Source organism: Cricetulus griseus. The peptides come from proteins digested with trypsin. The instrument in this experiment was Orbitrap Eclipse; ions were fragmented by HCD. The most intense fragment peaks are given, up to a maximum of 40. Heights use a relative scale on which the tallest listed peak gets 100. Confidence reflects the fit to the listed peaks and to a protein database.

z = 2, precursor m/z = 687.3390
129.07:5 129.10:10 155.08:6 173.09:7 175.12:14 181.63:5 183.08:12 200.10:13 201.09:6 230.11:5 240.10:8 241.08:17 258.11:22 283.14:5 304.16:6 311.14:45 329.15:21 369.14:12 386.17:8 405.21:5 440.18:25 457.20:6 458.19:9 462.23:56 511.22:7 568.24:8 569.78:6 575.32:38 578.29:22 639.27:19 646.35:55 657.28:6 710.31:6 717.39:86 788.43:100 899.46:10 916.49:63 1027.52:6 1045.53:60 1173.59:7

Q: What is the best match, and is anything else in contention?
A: EAQEQAAALGTER, probability 0.99

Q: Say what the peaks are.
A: 175.12 (y1) | 304.16 (y2) | 405.21 (y3) | 462.23 (y4) | 575.32 (y5) | 646.35 (y6) | 717.39 (y7) | 788.43 (y8) | 916.49 (y9) | 1045.53 (y10) | 1173.59 (y11) | 201.09 (b2) | 329.15 (b3) | 458.19 (b4) | 657.28 (b6) | 899.46 (y9-NH3) | 1027.52 (y10-H2O) | 578.29 (y11-H2O++) | 183.08 (b2-H2O) | 311.14 (b3-H2O) | 440.18 (b4-H2O) | 568.24 (b5-H2O) | 639.27 (b6-H2O) | 710.31 (b7-H2O) | 173.09 (a2) | 200.10 (AQ internal) | 230.11 (QE-CO internal) | 240.10 (QE-H2O internal) | 258.11 (QE internal) | 386.17 (QEQ internal) | 457.20 (AQEQ internal)

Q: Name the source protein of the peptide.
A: Kinesin-like protein KIFC1 (Q60443), residues 123 to 135; it is shared, with other genes numbering 4.

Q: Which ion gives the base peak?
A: m/z 788.43 represents y8, namely the last 8 residues (AAALGTER), charge 1+.

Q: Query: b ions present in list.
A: b2, b3, b4 and b6.

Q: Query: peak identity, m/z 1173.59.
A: The identity of the m/z 1173.59 peak is y11: the last 11 residues (QEQAAALGTER), charge 1+.